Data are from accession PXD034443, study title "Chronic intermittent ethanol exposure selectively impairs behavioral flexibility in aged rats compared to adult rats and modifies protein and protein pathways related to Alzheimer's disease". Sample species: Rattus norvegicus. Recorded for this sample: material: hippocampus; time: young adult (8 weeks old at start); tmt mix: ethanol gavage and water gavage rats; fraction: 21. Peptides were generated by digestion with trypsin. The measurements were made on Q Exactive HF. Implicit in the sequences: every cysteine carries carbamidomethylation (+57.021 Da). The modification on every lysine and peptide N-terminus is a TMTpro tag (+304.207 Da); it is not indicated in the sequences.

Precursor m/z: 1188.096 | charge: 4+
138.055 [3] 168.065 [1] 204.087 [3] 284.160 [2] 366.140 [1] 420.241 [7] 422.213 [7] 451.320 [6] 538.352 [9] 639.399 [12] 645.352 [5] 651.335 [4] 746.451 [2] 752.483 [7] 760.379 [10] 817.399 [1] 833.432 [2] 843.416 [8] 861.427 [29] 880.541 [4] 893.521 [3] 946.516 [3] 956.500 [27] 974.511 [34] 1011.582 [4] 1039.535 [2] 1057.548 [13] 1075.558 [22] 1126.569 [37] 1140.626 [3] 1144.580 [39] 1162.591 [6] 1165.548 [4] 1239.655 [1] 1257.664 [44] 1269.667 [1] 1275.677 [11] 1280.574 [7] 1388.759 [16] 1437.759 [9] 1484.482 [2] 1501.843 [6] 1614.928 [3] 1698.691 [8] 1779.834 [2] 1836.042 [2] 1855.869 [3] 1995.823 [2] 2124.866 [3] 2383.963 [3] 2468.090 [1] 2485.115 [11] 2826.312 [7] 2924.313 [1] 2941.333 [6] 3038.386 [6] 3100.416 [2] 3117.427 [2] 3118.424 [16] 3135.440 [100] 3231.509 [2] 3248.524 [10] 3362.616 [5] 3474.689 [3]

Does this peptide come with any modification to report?
No reportable modification.

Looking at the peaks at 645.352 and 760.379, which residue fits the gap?
The peaks are 115.027 apart, matching aspartate (D) with residue mass 115.027.

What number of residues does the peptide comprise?
Peptide length = 36 residues.

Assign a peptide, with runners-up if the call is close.
DPQDTITSLILLPPDILDNREDDCEEPAEEMQLTSK (0.99)

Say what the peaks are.
451.32 is y1, 538.35 is y2, 639.40 is y3, 752.48 is y4, 880.54 is y5, 1011.58 is y6, 1140.63 is y7, 1269.67 is y8, 1437.76 is y10, 1855.87 is y13, 2485.12 is y18, 2826.31 is y21, 2941.33 is y22, 3038.39 is y23, 3135.44 is y24, 3248.52 is y25, 3474.69 is y27, 420.24 is b1, 645.35 is b3, 760.38 is b4, 861.43 is b5, 974.51 is b6, 1075.56 is b7, 1162.59 is b8, 1275.68 is b9, 1388.76 is b10, 1501.84 is b11, 1614.93 is b12, 2468.09 is y18-NH3, 2924.31 is y22-NH3, 3117.43 is y24-H2O, 3118.42 is y24-NH3, 3231.51 is y25-NH3, 843.42 is b5-H2O, 956.50 is b6-H2O, 1057.55 is b7-H2O, 1144.58 is b8-H2O, 1257.66 is b9-H2O, 833.43 is a5, 946.52 is a6, 651.34 is internal PPDILD

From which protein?
Dual E2 ubiquitin-conjugating enzyme/E3 ubiquitin-protein ligase BIRC6 (Birc6, A0A0G2JZ53), residues 911 to 946.

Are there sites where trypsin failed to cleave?
Missed sites: 1, after R20.

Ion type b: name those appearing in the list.
b1, b3, b4, b5, b6, b7, b8, b9, b10, b11 and b12.

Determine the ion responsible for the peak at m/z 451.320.
m/z 451.320 is assigned as y1, that is, the last residue (K), charge 1+.